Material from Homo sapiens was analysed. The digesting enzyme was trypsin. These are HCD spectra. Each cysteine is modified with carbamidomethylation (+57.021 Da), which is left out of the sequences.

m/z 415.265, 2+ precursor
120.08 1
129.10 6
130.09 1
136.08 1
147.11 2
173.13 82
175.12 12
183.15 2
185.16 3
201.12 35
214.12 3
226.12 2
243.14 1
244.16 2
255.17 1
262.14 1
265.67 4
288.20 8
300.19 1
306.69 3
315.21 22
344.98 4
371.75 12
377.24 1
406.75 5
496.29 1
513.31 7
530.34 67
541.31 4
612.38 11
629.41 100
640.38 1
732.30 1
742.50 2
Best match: SLVNKLR
Probability correct: 95%
Mods: none; Formula: C36H68N12O10; Calculated mass: 828.5181 Da; Backbone bonds with an ion: 5 of 6
Assigned peaks:
  629.41 y5+
  173.13 a2+
  530.34 y4+
  201.12 b2+
  315.21 y5++
  175.12 y1+
  371.75 y6++
  612.38 y5-NH3+
  288.20 y2+
  513.31 y4-NH3+
  406.75 p-NH3++
  265.67 y4++
  306.69 y5-NH3++
  214.12 internal VN
  742.50 y6+
  300.19 b3+
  243.14 internal NK